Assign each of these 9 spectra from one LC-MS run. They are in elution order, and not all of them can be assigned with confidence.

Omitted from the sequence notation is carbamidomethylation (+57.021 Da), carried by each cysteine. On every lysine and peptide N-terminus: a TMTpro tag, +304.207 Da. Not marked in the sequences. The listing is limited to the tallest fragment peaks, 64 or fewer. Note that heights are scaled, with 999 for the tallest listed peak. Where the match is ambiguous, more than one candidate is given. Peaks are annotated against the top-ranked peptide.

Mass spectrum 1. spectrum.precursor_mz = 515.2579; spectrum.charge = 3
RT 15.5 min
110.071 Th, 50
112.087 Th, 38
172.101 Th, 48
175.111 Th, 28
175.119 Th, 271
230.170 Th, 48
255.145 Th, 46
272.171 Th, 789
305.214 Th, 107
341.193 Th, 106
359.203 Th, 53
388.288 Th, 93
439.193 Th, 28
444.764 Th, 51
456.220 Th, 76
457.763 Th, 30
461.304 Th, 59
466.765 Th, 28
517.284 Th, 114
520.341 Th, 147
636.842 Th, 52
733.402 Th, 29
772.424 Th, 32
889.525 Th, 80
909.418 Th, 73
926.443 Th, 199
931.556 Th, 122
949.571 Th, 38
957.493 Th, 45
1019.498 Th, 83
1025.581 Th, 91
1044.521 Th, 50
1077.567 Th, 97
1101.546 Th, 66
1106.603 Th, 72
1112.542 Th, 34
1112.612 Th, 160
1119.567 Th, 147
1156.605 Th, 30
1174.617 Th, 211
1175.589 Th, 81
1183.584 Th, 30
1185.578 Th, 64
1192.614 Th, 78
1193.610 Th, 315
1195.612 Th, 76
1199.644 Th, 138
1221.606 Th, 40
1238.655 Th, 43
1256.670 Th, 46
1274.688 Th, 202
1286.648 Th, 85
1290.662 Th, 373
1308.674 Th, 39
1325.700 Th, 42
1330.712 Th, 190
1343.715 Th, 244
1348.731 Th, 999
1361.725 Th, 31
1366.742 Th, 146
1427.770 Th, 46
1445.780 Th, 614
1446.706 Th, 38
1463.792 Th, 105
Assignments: none made
Candidate sequences: not identified

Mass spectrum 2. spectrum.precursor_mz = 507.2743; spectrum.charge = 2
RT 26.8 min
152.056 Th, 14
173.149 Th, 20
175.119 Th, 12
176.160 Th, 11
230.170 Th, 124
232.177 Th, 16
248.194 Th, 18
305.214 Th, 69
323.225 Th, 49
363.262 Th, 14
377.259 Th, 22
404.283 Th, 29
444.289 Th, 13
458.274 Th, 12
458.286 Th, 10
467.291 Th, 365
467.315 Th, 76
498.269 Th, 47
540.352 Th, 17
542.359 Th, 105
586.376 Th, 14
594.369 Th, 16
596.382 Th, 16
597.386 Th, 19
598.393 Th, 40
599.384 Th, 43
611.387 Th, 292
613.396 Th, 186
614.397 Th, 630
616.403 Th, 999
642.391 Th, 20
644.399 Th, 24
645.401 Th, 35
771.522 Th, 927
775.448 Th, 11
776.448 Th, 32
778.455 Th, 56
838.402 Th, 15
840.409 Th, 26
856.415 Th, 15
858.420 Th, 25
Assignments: none made
Candidate sequences: unassigned

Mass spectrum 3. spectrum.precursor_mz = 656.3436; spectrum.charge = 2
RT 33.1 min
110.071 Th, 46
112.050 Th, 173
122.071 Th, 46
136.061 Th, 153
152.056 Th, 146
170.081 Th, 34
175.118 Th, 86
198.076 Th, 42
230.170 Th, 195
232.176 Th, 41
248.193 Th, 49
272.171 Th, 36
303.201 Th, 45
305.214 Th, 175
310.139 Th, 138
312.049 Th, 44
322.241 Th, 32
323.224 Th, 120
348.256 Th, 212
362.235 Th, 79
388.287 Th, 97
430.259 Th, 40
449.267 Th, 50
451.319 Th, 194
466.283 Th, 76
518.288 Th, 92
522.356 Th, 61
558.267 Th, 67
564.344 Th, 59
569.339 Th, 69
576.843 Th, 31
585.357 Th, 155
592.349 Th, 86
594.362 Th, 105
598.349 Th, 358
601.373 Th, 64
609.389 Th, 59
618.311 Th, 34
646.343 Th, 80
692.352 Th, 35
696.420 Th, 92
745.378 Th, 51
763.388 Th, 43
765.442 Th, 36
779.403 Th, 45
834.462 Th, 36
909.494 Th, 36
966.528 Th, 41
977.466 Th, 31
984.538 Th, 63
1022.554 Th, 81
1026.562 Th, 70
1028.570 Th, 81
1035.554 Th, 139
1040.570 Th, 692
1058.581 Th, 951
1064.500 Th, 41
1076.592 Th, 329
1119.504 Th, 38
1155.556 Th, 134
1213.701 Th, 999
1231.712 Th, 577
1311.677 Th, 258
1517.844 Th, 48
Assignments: tag ion at 305.214 | b1 at 362.235 | b2 at 449.267 | y1 at 451.319 | b3-H3PO4 at 518.288 | y2 at 522.356 | y3 at 609.389 | b5-H3PO4 at 692.352 | y4 at 696.420 | b6-H3PO4 at 763.388 | y5-H3PO4 at 765.442 | precursor at 1311.677
Candidate sequences:
1. GSS[+79.9663]SSAK (0.85)
Intensity explained: 14%
Order not shown by the fragments: none

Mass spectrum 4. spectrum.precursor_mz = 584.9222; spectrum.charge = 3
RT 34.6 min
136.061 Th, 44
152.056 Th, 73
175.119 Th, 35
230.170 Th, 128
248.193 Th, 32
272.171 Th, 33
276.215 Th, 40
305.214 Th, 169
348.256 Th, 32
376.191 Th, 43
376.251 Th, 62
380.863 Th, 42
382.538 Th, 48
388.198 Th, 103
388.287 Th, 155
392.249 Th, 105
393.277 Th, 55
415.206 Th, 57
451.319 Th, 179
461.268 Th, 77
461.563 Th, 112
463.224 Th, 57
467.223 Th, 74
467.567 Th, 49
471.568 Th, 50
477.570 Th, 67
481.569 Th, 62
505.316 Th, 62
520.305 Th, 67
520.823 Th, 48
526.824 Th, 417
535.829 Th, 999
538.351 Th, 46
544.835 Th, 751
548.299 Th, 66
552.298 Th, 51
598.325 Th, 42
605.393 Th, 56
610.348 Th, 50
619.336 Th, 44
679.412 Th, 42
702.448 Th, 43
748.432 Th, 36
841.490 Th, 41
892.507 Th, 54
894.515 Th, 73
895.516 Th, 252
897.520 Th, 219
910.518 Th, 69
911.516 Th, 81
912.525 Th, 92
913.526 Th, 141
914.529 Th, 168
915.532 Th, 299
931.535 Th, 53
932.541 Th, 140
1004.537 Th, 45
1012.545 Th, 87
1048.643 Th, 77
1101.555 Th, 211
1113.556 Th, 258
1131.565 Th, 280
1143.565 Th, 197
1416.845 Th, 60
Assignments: none made
Candidate sequences: unassigned

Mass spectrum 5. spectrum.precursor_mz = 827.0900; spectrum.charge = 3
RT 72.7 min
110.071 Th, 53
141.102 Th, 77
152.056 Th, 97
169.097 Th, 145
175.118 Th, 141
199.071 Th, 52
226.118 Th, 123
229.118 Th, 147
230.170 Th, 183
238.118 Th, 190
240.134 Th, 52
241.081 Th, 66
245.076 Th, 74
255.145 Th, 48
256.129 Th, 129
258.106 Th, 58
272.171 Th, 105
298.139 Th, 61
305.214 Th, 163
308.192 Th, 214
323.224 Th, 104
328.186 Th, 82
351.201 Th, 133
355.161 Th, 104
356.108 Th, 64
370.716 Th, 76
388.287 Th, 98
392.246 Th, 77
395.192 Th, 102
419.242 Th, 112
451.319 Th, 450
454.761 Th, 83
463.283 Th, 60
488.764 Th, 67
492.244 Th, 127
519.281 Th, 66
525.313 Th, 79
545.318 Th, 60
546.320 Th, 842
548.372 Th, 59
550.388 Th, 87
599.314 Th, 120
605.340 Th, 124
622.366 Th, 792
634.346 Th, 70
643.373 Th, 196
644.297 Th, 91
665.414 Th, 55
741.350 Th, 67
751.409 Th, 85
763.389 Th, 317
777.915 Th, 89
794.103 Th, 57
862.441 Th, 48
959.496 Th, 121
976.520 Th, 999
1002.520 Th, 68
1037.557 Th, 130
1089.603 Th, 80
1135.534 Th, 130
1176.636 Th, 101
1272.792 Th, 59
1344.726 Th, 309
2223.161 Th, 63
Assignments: none made
Candidate sequences: not identified

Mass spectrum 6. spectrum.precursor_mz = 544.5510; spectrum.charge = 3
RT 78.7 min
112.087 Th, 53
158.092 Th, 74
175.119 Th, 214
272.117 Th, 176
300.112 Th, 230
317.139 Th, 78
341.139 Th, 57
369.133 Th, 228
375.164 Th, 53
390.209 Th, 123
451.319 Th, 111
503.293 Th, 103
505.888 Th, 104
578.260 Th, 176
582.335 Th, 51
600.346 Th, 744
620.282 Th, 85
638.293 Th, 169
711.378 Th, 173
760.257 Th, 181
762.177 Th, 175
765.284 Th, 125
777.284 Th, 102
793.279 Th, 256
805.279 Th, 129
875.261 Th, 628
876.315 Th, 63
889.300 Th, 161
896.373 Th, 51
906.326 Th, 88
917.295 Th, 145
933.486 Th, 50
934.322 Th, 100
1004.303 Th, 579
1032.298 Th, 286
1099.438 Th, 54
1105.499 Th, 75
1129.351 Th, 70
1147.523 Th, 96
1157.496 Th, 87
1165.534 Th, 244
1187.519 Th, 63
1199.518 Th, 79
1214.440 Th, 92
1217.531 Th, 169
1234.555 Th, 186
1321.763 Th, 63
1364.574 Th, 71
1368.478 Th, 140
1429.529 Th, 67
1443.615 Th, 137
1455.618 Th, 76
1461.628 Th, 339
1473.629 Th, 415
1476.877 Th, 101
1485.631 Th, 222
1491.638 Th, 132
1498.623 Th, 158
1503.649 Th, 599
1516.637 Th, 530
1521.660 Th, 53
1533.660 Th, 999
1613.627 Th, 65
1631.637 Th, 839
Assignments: none made
Candidate sequences: no reliable match

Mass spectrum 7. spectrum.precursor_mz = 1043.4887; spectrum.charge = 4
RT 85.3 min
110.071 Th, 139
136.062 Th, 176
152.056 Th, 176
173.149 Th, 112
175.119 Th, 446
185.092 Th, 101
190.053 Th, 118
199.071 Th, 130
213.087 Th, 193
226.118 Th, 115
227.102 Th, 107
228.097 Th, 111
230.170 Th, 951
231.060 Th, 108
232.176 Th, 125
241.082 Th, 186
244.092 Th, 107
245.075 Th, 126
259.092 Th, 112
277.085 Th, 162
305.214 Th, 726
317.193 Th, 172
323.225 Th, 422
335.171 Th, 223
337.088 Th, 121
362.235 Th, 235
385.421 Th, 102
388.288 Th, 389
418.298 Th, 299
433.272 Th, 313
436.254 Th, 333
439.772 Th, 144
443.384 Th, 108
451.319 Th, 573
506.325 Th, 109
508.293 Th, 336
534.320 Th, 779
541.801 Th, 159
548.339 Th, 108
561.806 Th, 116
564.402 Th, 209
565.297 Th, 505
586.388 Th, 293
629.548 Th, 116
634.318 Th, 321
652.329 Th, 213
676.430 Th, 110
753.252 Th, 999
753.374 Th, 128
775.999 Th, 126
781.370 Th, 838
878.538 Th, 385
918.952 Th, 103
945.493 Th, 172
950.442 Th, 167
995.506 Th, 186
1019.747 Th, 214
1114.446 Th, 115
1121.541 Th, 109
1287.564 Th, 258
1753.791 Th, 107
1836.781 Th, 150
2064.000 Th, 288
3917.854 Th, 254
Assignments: none made
Candidate sequences: none found

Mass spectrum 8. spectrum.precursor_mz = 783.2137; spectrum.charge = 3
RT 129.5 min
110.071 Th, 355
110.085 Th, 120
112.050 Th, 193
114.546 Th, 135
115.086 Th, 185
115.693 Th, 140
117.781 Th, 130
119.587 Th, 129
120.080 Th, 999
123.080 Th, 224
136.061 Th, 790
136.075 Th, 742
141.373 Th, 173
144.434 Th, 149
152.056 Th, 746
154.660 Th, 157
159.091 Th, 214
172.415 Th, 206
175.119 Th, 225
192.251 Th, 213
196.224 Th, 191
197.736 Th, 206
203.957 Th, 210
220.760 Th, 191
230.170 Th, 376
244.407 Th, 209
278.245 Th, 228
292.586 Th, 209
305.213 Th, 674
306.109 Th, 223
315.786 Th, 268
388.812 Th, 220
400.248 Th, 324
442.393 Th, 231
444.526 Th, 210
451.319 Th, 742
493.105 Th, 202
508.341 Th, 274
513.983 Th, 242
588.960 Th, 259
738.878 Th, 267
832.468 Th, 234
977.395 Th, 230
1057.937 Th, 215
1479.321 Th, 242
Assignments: none made
Candidate sequences: not identified

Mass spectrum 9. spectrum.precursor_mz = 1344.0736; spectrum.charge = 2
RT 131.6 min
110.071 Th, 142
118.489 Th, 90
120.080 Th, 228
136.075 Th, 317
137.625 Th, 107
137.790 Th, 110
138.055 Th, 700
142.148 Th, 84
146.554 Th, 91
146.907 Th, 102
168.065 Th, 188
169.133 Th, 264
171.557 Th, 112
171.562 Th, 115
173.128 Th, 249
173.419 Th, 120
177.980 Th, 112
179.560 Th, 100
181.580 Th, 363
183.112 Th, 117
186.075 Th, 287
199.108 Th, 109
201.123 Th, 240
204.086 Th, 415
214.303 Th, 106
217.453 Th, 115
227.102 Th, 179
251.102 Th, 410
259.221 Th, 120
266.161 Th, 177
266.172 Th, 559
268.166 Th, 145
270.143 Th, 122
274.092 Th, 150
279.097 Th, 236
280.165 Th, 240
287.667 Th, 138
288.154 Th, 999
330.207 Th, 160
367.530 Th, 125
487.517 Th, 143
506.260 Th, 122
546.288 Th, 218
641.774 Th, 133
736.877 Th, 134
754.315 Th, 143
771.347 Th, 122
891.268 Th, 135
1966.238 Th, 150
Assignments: none made
Candidate sequences: unassigned

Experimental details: The biological source of the sample is Mus musculus. Sample details: material: chondrocytes; extract: phosphopeptide enriched (Fe-NTA); fraction: 08. Digested with trypsin. Which instrument? Orbitrap Fusion Lumos.